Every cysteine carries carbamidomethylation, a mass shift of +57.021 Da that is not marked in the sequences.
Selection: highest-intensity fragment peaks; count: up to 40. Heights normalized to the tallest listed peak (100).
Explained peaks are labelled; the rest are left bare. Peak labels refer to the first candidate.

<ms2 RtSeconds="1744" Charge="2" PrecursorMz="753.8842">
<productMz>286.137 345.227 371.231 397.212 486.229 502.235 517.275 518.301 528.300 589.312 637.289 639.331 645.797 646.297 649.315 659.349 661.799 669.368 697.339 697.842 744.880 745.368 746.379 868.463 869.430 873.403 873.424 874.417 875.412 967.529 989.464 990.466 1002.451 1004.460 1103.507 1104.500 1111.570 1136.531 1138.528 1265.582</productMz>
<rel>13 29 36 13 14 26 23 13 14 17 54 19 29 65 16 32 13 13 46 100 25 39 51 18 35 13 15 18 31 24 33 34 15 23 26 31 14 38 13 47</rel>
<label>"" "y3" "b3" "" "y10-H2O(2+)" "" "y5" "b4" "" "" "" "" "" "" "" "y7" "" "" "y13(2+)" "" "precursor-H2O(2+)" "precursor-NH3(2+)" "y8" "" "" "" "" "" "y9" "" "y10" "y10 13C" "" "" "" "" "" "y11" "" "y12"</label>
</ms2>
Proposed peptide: LKEFNESAAGDGLR
Match confidence: 0.99
Mods: none
Molecular formula: C64H103N19O23
Share of listed intensity explained: 44%
Backbone bonds with an ion: 9 of 13
Precursor neutral mass: 1505.754 Da
Order taken from the database: G10-D11, G12-R14

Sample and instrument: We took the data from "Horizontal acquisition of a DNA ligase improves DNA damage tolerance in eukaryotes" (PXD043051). The sample was prepared from Adineta vaga. Conditions of this sample: material: whole animal soluble protein extract. Protease: trypsin. Recorded on timsTOF Pro.